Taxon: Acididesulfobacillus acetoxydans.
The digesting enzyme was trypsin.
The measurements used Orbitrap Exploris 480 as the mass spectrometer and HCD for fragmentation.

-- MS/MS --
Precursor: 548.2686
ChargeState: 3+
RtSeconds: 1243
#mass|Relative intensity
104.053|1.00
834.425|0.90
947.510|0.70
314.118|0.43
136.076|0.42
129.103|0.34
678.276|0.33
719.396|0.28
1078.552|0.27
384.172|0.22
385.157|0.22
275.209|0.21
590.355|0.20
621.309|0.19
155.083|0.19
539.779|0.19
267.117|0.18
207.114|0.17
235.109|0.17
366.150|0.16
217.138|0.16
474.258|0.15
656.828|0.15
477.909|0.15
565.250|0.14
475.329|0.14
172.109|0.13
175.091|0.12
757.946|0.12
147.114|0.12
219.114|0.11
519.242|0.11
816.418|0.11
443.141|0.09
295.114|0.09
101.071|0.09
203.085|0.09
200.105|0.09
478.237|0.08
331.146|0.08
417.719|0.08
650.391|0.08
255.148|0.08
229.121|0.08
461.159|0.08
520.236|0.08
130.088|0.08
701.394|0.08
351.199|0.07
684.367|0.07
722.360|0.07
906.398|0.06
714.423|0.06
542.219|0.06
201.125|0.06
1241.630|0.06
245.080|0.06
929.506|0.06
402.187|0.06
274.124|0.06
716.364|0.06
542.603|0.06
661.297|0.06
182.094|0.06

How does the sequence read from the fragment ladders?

Precursor: m/z 548.2686; charge: 3+; neutral mass: 1641.784 Da.

The y ladder begins at 19.018 (water plus a proton) and is read from the C-terminus:
y1 147.114: +128.096 = K
y2 275.209: +128.095 = K
y4 475.329: +200.120 = a gap consistent with L/I + S, or T + V
y5 590.355: +115.026 = D
y6 719.396: +129.041 = E
y7 834.425: +115.029 = D
y8 947.510: +113.085 = L/I
y9 1078.552: +131.042 = M
y10 1241.630: +163.078 = Y
Taking the last y ion from MH+ leaves 401.16 = a stretch that the mass alone does not identify

b ladder, starting at 1.007 for a proton, read from the N-terminus:
b2 200.105: +199.098 = a gap consistent with A + Q
b3 331.146: +131.041 = M
b4 402.187: +71.041 = A
b5 565.250: +163.063 = Y

Combined: {199.098}MAYMLDED{200.120}KK. These steps give only the mass of each gap. Read L as L or I.

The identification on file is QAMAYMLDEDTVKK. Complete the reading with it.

- QA: calculated 199.096, observed 199.098
- TV: calculated 200.116, observed 200.120
Calculated mass 1641.774 Da; observed 1641.784 Da.

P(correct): 0.99
Matched peaks: 101.07 a1, 104.05 imm M, 129.10 y1-H2O, 130.09 y1-NH3, 136.08 imm Y, 147.11 y1, 172.11 a2, 175.09 internal AM-CO, 182.09 b2-H2O, 200.11 b2, 201.13 internal TV, 203.09 internal AM, 207.11 internal AY-CO, 229.12 internal LD, 235.11 internal AY, 245.08 internal DE, 267.12 internal YM-CO, 274.12 internal AMA, 275.21 y2, 295.11 internal YM, 314.12 b3-NH3, 331.15 b3, 351.20 y6-H2O 2+, 366.15 internal MAY, 384.17 b4-H2O, 385.16 b4-NH3, 402.19 b4, 417.72 y7 2+, 474.26 y8 2+, 475.33 y4, 539.78 y9 2+, 542.60 precursor-NH3 3+, 565.25 b5, 590.36 y5, 621.31 y10 2+, 656.83 y11 2+, 678.28 b6-H2O, 701.39 y6-H2O, 719.40 y6, 722.36 y12 2+, 816.42 y7-H2O, 834.43 y7, 906.40 b8-H2O, 929.51 y8-H2O, 947.51 y8, 1078.55 y9, 1241.63 y10